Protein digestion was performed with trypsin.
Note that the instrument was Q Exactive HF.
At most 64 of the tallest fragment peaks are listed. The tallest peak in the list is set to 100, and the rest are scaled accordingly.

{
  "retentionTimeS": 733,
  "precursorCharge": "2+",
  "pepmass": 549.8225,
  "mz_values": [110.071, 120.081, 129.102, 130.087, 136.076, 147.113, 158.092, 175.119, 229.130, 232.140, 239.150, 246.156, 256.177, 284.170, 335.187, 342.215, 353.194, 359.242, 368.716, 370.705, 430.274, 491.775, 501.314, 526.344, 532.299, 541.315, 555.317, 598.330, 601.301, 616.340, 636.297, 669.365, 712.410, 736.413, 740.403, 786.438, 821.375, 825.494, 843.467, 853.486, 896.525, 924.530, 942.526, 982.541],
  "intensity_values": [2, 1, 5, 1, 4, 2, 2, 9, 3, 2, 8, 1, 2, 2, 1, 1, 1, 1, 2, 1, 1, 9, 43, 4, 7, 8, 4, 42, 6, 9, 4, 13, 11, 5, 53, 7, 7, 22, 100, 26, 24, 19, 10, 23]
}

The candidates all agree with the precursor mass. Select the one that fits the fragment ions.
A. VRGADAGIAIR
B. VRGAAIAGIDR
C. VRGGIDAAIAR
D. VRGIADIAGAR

C, VRGGIDAAIAR.

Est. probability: 99%
Assignments: y1-NH3 158.092, y1 175.119, y2-NH3 229.130, b2-NH3 239.150, y2 246.156, b2 256.177, b7(2+) 335.187, y3-NH3 342.215, b4-NH3 353.194, y3 359.242, b8(2+) 370.705, y4 430.274, y10-NH3(2+) 491.775, y5 501.314, parent-NH3(2+) 541.315, b6 598.330, y6 616.340, b7 669.365, a8 712.410, b8 740.403, y8 786.438, a9 825.494, y9 843.467, b9 853.486, a10 896.525, b10 924.530, y10-NH3 982.541